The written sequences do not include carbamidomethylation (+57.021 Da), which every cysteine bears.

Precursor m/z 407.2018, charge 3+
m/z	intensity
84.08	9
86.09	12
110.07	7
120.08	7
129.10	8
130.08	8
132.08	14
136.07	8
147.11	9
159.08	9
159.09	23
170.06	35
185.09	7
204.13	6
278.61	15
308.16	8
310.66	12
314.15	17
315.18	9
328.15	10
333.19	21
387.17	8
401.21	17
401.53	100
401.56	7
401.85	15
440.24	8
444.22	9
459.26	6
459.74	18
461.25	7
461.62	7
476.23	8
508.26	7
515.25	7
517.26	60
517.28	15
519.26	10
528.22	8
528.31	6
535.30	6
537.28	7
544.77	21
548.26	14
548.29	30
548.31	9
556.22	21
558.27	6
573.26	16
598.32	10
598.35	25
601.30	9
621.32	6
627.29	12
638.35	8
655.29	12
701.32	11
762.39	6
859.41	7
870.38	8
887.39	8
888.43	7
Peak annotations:
333.19,y2
461.25,y3
548.29,y4
762.39,y6
459.74,y7^2
517.26,y8^2
887.39,b7
130.08,y1-17
444.22,y3-17
315.18,y5-18^2
508.26,y8-18^2
556.22,b4-17
278.61,b4-17^2
655.29,b5-17
328.15,b5-17^2
870.38,b7-17
401.53,precursor-17^3
Assignment: WDRDVSQWK
Est. probability: 0.99
Modifications: none | Elemental formula: C55H78N16O16 | Monoisotopic mass: 1218.5782 Da | Cleavages seen: 6 of 8 | Protein match: E3 SUMO-protein ligase RanBP2 (RANBP2, P49792) | Position in protein: 2943-2951 | Measured neutral mass: 1218.584 Da | Order taken from the database: D4-V5, W8-K9

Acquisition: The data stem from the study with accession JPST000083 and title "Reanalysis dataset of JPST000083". Source species: Homo sapiens. The sample: strain: 414C2 induced pluripotent stem cell line; material: cells. Proteins were subjected to digestion with trypsin. Acquisition was done on TripleTOF 5600.